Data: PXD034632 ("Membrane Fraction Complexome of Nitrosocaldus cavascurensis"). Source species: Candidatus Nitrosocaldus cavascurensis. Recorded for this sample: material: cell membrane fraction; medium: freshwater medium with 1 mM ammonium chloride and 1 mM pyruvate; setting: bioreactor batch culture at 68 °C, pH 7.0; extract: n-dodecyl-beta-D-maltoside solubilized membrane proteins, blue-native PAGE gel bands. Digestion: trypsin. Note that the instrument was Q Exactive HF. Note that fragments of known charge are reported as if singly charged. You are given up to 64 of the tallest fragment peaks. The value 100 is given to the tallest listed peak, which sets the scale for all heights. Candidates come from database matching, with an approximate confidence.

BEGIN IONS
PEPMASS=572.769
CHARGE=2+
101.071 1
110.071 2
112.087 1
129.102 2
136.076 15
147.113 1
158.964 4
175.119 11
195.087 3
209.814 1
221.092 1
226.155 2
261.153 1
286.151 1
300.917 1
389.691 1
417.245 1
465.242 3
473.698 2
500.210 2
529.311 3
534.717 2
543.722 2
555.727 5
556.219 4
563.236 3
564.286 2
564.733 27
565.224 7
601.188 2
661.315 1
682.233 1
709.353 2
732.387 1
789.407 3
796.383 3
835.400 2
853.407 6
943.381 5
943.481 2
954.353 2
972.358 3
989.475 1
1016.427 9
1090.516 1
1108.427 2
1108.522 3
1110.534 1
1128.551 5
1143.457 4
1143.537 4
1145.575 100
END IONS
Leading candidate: GAYGSGTSM[+15.9949]VAK (highly likely)
Molecular formula: C47H77N13O18S
Intensity explained: 13%
Backbone bonds with an ion: 4 of 11
Protein match: PDGLE domain-containing protein (NCAV_0486, A0A2K5APZ8)
Organism: Candidatus Nitrosocaldus
Residues whose order the peaks leave open: G1-Y3, G6-A11
Matched peaks: y1 (147.113); y7 (709.353); y8 (796.383); y9 (853.407); y1-H2O (129.102); y8-CH4SO (732.387); y8-H2O 2+ (389.691); y9-CH4SO (789.407); y9-H2O (835.400); a2 (101.071); imm Y (136.076)